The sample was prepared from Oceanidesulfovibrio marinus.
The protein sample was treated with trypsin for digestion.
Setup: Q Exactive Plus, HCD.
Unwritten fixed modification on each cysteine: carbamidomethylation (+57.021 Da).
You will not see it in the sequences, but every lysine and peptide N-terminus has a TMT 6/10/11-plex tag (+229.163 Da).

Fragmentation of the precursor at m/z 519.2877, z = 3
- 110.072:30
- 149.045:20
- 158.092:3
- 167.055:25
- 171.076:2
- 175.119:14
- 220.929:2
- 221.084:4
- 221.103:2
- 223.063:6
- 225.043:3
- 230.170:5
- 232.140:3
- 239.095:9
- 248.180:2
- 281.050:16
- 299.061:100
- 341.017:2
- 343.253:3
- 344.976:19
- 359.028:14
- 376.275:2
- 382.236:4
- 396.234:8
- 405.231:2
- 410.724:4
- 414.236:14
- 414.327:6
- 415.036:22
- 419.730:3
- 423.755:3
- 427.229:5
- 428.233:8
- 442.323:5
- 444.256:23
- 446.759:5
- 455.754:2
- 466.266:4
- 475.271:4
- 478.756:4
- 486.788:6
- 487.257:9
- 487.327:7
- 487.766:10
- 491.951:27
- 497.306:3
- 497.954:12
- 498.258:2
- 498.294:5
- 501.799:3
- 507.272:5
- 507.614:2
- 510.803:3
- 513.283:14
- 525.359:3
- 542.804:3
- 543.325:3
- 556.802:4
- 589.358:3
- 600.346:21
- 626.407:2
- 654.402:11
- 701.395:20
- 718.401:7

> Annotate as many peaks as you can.
m/z 110.072: H immonium
m/z 444.256: y4
m/z 600.346: y6
m/z 701.395: y7
m/z 513.283: p-H2O(3+)
m/z 175.119: y1
m/z 497.954: p-CH4SO(3+)
m/z 654.402: b4-CH4SO
m/z 428.233: b5(2+)
m/z 718.401: b4
m/z 414.327: a2
m/z 507.272: b7(2+)
m/z 230.170: tag ion
m/z 427.229: y4-NH3
m/z 442.323: b2
m/z 478.756: b6(2+)
m/z 410.724: y8-H2O(2+)
m/z 556.802: b8(2+)
m/z 158.092: y1-NH3
m/z 419.730: y8(2+)
m/z 589.358: b3
m/z 543.325: y5
m/z 525.359: b3-CH4SO
m/z 343.253: b1
m/z 498.258: b7-H2O(2+)

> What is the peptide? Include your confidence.
LVM[+15.9949]EHTGVPTAR, probability 99%

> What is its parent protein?
Phosphoribosylamine--glycine ligase (purD, A0ABX6NHR4), residues 108 to 119.

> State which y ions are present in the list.
y1, y4, y5, y6, y7 and y8.

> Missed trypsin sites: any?
None present.